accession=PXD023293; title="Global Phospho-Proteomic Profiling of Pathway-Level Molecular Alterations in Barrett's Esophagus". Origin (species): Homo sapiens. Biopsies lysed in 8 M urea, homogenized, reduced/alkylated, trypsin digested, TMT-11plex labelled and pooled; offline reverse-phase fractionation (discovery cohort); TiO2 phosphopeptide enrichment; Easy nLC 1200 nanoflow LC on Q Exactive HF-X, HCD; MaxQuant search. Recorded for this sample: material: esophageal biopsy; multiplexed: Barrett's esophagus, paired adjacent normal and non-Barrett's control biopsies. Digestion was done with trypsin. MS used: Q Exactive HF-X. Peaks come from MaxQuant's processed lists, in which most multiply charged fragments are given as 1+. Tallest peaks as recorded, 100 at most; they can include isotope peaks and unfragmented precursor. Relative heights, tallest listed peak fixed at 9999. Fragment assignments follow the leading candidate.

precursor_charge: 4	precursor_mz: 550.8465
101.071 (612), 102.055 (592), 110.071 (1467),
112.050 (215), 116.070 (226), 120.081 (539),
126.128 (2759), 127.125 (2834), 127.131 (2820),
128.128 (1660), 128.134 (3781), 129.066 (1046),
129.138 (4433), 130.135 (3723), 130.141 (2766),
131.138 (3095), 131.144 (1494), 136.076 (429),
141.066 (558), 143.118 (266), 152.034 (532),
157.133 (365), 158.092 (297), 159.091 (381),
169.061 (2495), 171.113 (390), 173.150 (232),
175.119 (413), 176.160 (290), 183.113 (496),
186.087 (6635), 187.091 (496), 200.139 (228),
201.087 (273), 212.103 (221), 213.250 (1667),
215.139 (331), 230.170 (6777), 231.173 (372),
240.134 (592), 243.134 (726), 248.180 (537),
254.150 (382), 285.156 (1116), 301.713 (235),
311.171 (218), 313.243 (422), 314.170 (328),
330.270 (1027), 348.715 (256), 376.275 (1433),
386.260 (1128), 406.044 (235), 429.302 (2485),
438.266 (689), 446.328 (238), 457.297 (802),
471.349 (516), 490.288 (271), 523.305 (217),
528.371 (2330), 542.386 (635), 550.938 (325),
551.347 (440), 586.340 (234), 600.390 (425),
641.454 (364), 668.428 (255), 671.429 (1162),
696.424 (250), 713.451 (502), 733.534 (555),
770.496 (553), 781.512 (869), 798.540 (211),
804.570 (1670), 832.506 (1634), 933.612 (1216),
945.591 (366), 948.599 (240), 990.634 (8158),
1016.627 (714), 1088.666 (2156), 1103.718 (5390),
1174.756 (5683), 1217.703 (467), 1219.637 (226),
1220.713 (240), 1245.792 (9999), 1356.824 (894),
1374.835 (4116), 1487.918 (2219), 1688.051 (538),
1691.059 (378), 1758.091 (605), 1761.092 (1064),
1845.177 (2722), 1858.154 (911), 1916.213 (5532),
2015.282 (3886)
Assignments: 376.28 = y1 | 733.53 = y2 | 804.57 = y3 | 933.61 = y4 | 990.63 = y5 | 1103.72 = y6 | 1174.76 = y7 | 1245.79 = y8 | 1374.84 = y9 | 1487.92 = y10 | 1845.18 = y11 | 1916.21 = y12 | 2015.28 = y13 | 186.09 = b2 | 285.16 = b3 | 713.45 = b5 | 1356.82 = y9-H2O | 169.06 = b2-NH3 | 696.42 = b5-NH3 | 348.72 = b5-NH3 2+ | 158.09 = a2 | 143.12 = int. VA-CO | 171.11 = int. VA | 201.09 = int. EA | 215.14 = int. LE-CO | 243.13 = int. LE | 314.17 = int. LEA | 429.30 = int. AK[TMT6plex] | 471.35 = int. K[TMT6plex]L | 528.37 = int. VAK[TMT6plex] | 542.39 = int. AK[TMT6plex]L | 600.39 = int. K[TMT6plex]LE | 641.45 = int. VAK[TMT6plex]L | 671.43 = int. AK[TMT6plex]LE | 101.07 = Imm-Q | 102.06 = Imm-E | 230.17 = tag ion | 126.13 = reporter | 127.13 = reporter | 127.13 = reporter | 128.13 = reporter | 128.13 = reporter | 129.14 = reporter | 130.14 = reporter | 130.14 = reporter | 131.14 = reporter | 131.14 = reporter | 187.09 = b2 13C | 231.17 = tag ion 13C
Sequence: GQVAK[TMT6plex]LEAALGEAK[TMT6plex]K[TMT6plex]
Certainty: 0.99
Theoretical neutral mass: 2199.3559 Da
Precursor mass error: +0.4 ppm
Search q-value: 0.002
From protein: Prelamin-A/C (LMNA, P02545)
Measured neutral mass: 2199.357 Da
Residues the ladder does not order: G1-Q2